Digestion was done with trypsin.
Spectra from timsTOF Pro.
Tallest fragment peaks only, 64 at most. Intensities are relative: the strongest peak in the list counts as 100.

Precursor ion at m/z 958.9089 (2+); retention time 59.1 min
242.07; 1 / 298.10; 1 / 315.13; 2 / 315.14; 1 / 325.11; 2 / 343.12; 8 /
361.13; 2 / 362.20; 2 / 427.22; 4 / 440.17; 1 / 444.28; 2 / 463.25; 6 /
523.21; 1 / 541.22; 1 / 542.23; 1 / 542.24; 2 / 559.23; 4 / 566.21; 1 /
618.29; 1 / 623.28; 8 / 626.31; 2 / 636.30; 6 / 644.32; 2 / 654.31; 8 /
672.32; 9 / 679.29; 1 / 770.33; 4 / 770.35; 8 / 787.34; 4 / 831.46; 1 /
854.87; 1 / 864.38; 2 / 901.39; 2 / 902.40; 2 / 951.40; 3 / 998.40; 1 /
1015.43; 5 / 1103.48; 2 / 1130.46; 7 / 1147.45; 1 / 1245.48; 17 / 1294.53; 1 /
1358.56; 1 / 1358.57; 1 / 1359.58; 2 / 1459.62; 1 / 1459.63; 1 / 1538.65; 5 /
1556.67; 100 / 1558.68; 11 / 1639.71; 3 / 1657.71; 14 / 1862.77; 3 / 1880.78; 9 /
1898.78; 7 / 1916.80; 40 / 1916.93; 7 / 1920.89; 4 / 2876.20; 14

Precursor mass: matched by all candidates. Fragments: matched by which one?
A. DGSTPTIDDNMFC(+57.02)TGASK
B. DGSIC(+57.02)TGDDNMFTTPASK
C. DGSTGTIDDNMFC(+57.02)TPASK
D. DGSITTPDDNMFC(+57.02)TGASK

A.

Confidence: high
Fragment annotation: y4 at 362.20, y5 +T at 463.25, y6 +C(+57.02) at 623.28, y7 +F at 770.35, y8 +M at 901.39, y9 +N at 1015.43, y10 +D at 1130.46, y11 +D at 1245.48, y12 +I at 1358.57, y13 +T at 1459.62, y14 +P at 1556.67, y15 +T at 1657.71, b4 at 361.13, b6 +PT at 559.23, b7 +I at 672.32, b8 +D at 787.34, b11 +DNM at 1147.45, b12 +F at 1294.53, y14-H2O at 1538.65, y14-NH3^2 at 770.33, y15-H2O at 1639.71, b3-H2O at 242.07, b4-H2O at 343.12, b5-H2O at 440.17, b6-H2O at 541.22, b7-H2O at 654.31, b10-H2O at 998.40, a7 at 644.32, parent at 1916.80, internal PTID at 427.22, internal PTIDD at 542.24, y8 isotope at 902.40, y12 isotope at 1359.58